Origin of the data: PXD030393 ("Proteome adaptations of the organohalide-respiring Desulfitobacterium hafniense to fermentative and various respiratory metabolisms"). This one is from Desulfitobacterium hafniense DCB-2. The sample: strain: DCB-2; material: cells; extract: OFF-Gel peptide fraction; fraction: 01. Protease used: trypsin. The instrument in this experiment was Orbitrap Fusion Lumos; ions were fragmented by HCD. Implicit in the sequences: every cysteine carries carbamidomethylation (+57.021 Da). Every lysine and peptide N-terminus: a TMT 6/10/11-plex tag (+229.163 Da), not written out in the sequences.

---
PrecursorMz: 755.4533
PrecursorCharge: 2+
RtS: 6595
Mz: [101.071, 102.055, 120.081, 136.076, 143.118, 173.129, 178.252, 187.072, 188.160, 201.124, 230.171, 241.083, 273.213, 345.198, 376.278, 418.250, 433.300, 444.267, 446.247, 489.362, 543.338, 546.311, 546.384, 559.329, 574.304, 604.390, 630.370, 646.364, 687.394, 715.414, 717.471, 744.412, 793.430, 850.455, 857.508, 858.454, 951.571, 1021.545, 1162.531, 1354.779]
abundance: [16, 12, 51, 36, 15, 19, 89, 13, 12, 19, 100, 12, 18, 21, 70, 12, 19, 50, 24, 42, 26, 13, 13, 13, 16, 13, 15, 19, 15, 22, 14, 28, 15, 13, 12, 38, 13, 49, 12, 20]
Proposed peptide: DTLSFLDLK [firm]
Elemental formula: C64[13C]8H118N12[15N]2O20 | Calculated mass: 1508.8856 Da | Organism: Desulfitobacterium hafniense | Observed mass: 1508.892 Da | Residues whose order the peaks leave open: none
Assigned peaks: cleaved tag 230.17 | y1 376.28 | Imm-F 120.08 | b7 1021.55 | y2 489.36 | b2 446.25 | b1 345.20 | b4 646.36 | b5 793.43 | y4 717.47 | y6 951.57 | y3 604.39 | b3 559.33 | a2 418.25